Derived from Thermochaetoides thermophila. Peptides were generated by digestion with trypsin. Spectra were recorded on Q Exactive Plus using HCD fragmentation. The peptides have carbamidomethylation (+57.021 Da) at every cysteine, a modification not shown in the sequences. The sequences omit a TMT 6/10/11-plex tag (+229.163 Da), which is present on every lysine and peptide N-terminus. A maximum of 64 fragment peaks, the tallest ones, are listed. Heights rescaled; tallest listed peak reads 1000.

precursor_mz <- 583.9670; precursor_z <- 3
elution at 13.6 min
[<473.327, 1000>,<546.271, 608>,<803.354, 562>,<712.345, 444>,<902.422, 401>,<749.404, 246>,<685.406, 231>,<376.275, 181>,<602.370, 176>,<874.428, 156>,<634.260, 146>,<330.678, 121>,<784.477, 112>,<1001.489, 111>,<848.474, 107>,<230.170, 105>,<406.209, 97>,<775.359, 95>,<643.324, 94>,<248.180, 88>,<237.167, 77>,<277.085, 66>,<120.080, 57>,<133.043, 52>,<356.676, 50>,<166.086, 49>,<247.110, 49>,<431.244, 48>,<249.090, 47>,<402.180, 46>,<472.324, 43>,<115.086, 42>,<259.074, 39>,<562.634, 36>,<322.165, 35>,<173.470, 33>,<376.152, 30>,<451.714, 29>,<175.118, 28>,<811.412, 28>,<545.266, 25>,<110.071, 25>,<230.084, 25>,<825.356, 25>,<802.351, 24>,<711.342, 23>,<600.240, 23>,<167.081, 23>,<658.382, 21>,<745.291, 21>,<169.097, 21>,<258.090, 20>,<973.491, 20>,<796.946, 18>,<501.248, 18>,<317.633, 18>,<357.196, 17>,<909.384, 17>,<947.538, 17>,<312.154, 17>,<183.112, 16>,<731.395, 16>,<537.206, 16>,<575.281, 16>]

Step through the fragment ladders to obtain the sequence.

Neutral mass 1748.879 Da (precursor m/z 583.9670, 3+).

y ladder, read from the C-terminal end, beginning with water plus a proton (19.018):
y1 376.275: +357.257 = K(+229.16)
y2 473.327: +97.052 = P
y3 602.370: +129.043 = E
y4 749.404: +147.034 = M(+15.99)
y5 848.474: +99.070 = V
y6 947.538: +99.064 = V
End of the y ladder to MH+: 802.35 = an unread stretch

b series (read from the N-terminus; start 1.007, a proton):
b2 431.244: +430.237 = tentatively N + S, after taking off the terminal +229.16, order unknown
b3 546.271: +115.027 = D
b4 643.324: +97.053 = P
b5 803.354: +160.030 = C(+57.02)
b6 902.422: +99.068 = V
b7 1001.489: +99.067 = V

Sequence with mass gaps: [gap 430.237]DPCVVM[Oxidation]EPK.

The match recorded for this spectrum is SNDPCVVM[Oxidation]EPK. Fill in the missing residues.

[TMT6plex]-SN accounts for the 430.237 gap (calc. 430.238).
Whole peptide: calculated 1748.884 Da, measured 1748.879.

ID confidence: very strong
Interpreted peaks:
mz,ion
133.043,immonium C(cam)
230.170,tag ion
237.167,y2^2+
247.110,internal VM[Oxidation]
249.090,internal M[Oxidation]E-CO
258.090,internal PC
259.074,internal M[Oxidation]E-H2O
277.085,internal M[Oxidation]E
376.152,internal VM[Oxidation]E
376.275,y1
431.244,b2
473.327,y2
546.271,b3
562.634,prec-CH4SO^3+
602.370,y3
643.324,b4
685.406,y4-CH4SO
731.395,y4-H2O
749.404,y4
775.359,a5
784.477,y5-CH4SO
803.354,b5
848.474,y5
874.428,a6
902.422,b6
947.538,y6
973.491,a7
1001.489,b7